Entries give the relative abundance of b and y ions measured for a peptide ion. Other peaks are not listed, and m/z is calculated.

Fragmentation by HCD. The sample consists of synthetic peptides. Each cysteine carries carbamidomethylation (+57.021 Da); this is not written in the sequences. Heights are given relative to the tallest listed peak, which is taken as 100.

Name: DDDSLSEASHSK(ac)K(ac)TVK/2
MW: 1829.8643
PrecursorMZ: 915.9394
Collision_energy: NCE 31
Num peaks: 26
147.113 25 y1
231.061 26 b2
246.181 16 y2
346.088 33 b3
347.229 26 y3
433.120 75 b4
517.334 26 y4
535.304 7 y9^2
546.204 7 b5
633.236 5 b6
643.341 30 y11^2
687.440 21 y5
699.883 21 y12^2
743.399 39 y13^2
774.472 64 y6
800.912 38 y14^2
858.426 17 y15^2
911.531 43 y7
998.563 76 y8
1057.407 5 b10
1069.600 60 y9
1198.643 41 y10
1285.675 100 y11
1314.544 8 b12
1398.759 13 y12
1484.650 7 b13

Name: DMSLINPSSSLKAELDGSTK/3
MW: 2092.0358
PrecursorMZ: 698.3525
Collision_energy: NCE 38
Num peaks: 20
147.113 38 y1
247.075 83 b2
248.160 30 y2
334.107 62 b3
335.193 8 y3
392.214 60 y4
507.241 26 y5
618.328 9 y12^2
620.325 26 y6
661.844 17 y13^2
710.370 100 y14^2
749.368 36 y7
767.391 43 y15^2
820.405 96 y8
948.500 57 y9
1061.584 9 y10
1148.616 8 y11
1235.648 25 y12
1322.680 21 y13
1419.733 42 y14

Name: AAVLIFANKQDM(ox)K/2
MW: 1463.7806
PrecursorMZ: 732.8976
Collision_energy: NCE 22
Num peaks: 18
147.113 14 y1
242.150 27 b3
294.148 15 y2
355.234 48 b4
409.175 8 y3
468.318 35 b5
537.234 20 y4
612.326 25 y10^2
615.386 10 b6
661.860 16 y11^2
686.424 12 b7
779.372 26 y6
850.409 43 y7
928.561 12 b9
997.477 100 y8
1110.561 39 y9
1171.647 8 b11
1223.645 11 y10

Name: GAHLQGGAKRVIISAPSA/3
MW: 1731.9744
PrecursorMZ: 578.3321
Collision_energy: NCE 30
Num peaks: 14
177.087 4 y2
266.125 16 b3
274.140 58 y3
345.177 1 y4
379.209 10 b4
507.267 7 b5
538.310 3 b11^2
564.289 3 b6
594.852 8 b12^2
651.394 13 b13^2
694.910 12 b14^2
730.428 100 b15^2
734.436 4 y15^2
822.471 8 b17^2

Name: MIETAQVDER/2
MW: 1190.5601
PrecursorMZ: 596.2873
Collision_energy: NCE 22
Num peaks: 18
175.119 2 y1
245.132 65 b2
304.162 14 y2
374.174 25 b3
419.188 14 y3
474.225 13 y8^2
475.222 10 b4
518.257 15 y4
530.767 10 y9^2
546.259 7 b5
646.315 29 y5
674.318 4 b6
717.353 25 y6
773.386 4 b7
818.400 45 y7
888.413 2 b8
947.443 100 y8
1060.527 7 y9

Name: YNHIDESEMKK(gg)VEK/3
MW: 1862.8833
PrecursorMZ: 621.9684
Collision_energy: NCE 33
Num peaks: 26
147.113 68 y1
276.155 35 y2
278.114 24 b2
373.232 16 y5^2
375.224 30 y3
415.172 82 b3
438.752 49 y6^2
528.257 19 b4
546.790 39 y8^2
611.311 23 y9^2
617.362 89 y4
643.283 22 b5
668.824 70 y10^2
725.366 100 y11^2
745.457 62 y5
772.326 20 b6
793.896 97 y12^2
794.875 23 b12^2
850.917 22 y13^2
859.358 22 b7
876.497 49 y6
988.401 18 b8
1005.540 12 y7
1092.572 16 y8
1336.641 33 y10
1449.725 9 y11

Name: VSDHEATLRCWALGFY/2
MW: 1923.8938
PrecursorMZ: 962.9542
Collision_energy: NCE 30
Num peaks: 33
182.081 11 y1
187.108 2 b2
329.150 17 y2
386.171 5 y3
439.194 17 b4
499.255 7 y4
568.236 26 b5
570.292 3 y5
585.272 9 b10^2
639.273 14 b6
678.312 29 b11^2
713.830 100 b12^2
740.321 7 b7
756.372 13 y6
770.372 55 b13^2
798.883 83 b14^2
812.390 12 y13^2
853.405 4 b8
869.904 3 y14^2
872.417 36 b15^2
913.420 5 y15^2
1009.506 7 b9
1072.503 12 y8
1169.537 5 b10
1185.587 10 y9
1286.635 15 y10
1355.616 7 b11
1357.672 26 y11
1426.653 14 b12
1486.715 16 y12
1539.737 7 b13
1596.759 7 b14
1623.774 1 y13

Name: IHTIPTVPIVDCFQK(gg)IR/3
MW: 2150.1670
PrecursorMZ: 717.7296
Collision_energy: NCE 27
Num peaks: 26
175.119 22 y1
251.150 44 b2
288.203 15 y2
352.198 23 b3
430.255 29 b8^2
465.282 26 b4
483.253 11 y6^2
530.341 24 y3
540.766 12 y7^2
590.301 18 y8^2
646.843 5 y9^2
658.399 30 y4
663.382 13 b6
695.369 100 y10^2
744.903 7 y11^2
762.451 66 b7
805.468 25 y5
843.953 52 y13^2
900.495 10 y14^2
951.019 13 y15^2
965.499 40 y6
972.588 25 b9
1080.526 76 y7
1179.594 43 y8
1292.678 13 y9
1389.731 44 y10

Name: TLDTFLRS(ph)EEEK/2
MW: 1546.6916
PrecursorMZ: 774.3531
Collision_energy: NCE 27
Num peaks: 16
147.113 100 y1
215.139 51 b2
276.155 81 y2
330.166 42 b3
405.198 25 y3
431.214 21 b4
534.241 22 y4
609.774 54 y9^2
667.287 81 y10^2
847.467 28 b7
857.340 33 y6
970.424 20 y7
1218.540 26 y9
1272.551 44 b10
1333.567 36 y10
1401.593 40 b11

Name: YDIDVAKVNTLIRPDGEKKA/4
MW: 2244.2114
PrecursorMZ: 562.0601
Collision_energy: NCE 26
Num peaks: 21
218.150 6 y2
279.098 49 b2
346.245 4 y3
392.182 5 b3
507.209 4 b4
507.291 4 y9^2
523.642 4 y14^3
532.309 6 y5
547.321 22 y15^3
563.833 4 y10^2
571.977 2 b15^3
580.344 23 y16^3
606.277 1 b5
614.356 5 y11^2
618.686 81 y17^3
656.381 100 y18^3
671.378 6 y12^2
694.723 41 y19^3
720.912 5 y13^2
784.960 2 y14^2
820.478 2 y15^2

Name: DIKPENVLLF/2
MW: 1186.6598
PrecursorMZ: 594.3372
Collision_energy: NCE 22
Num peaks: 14
166.086 31 y1
229.118 6 b2
279.170 78 y2
357.213 4 b3
392.254 6 y3
398.714 23 b7^2
455.256 71 b8^2
511.798 41 b9^2
697.352 5 b6
796.420 40 b7
831.461 6 y7
909.504 100 b8
959.556 6 y8
1022.588 21 b9

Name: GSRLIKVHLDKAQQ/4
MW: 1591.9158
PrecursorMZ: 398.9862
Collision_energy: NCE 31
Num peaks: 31
145.061 2 b2
147.076 34 y1
264.169 2 b5^2
275.135 2 y2
297.856 5 b8^3
301.162 28 b3
346.172 1 y3
351.693 1 y6^2
373.893 16 b10^3
377.750 4 b7^2
414.246 28 b4
416.591 4 b11^3
420.222 10 y7^2
440.270 8 b12^3
446.280 100 b8^2
469.756 4 y8^2
474.267 6 y4
482.956 5 b13^3
483.628 4 y12^3
502.822 9 b9^2
512.639 8 y13^3
527.330 18 b5
533.804 10 y9^2
560.335 66 b10^2
589.294 17 y5
624.383 5 b11^2
655.425 9 b6
659.901 4 b12^2
702.378 6 y6
754.493 5 b7
839.437 2 y7

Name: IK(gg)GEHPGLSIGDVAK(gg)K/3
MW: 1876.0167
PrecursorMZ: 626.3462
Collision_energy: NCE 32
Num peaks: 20
147.113 34 y1
389.251 22 y2
417.217 25 b7^2
460.288 27 y3
473.759 22 b8^2
517.275 24 b9^2
559.356 19 y4
599.843 51 y11^2
659.841 17 b12^2
674.383 19 y5
679.352 75 b5
709.375 12 b13^2
731.405 100 y6
761.405 54 y14^2
844.489 27 y7
882.474 48 y15^2
931.521 43 y8
1044.605 12 y9
1101.626 11 y10
1198.679 35 y11

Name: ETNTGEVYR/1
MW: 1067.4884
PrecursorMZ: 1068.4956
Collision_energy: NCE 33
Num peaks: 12
175.119 100 y1
338.182 17 y2
345.140 11 b3
437.251 56 y3
446.188 8 b4
503.210 13 b5
623.315 17 y5
632.252 40 b6
724.362 15 y6
731.321 25 b7
838.405 11 y7
939.453 99 y8